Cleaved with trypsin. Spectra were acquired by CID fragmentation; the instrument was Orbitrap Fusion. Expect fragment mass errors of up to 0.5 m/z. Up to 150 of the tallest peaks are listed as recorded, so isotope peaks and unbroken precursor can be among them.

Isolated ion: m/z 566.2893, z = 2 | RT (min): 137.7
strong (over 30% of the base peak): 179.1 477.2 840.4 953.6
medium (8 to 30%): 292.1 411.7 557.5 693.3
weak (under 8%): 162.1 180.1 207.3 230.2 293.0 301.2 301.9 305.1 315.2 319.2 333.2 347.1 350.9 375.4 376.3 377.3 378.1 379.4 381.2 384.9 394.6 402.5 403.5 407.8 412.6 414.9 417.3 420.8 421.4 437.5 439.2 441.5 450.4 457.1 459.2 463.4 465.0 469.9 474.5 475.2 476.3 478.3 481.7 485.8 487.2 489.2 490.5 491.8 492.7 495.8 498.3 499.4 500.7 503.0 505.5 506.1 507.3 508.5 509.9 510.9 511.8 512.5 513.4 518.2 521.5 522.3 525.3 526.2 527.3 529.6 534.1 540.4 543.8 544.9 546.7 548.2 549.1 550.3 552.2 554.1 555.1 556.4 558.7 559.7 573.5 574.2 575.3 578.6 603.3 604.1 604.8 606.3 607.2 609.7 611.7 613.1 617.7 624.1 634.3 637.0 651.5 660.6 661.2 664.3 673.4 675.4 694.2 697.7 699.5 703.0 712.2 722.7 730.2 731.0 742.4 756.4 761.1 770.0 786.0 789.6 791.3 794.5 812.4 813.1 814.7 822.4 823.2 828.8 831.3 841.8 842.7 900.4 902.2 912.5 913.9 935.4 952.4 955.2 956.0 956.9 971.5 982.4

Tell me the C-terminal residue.
Cysteine, C.

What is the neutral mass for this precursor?
(m/z − 1.00728) × 2 = 1130.564 Da.

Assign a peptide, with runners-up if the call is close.
* (+229.16)-ATGFSFLC(+57.02)	confident, 99%

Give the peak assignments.
162.1 is y1-NH3; 179.1 is y1; 292.1 is y2; 301.2 is b1; 439.2 is y3; 526.2 is y4; 527.3 is y4 iso1; 557.5 is prec-H2O 2+; 606.3 is b4; 607.2 is b4 iso1; 693.3 is b5; 694.2 is b5 iso1; 840.4 is b6; 953.6 is b7

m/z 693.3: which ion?
At m/z 693.3: b5, corresponding to the first 5 residues (ATGFS), charge 1+.

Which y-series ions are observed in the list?
y1, y2, y3 and y4.

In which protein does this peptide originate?
pyruvate dehydrogenase (NADP(+)) (B0F472), residues 134 to 141; number of other genes with the same peptide: 1.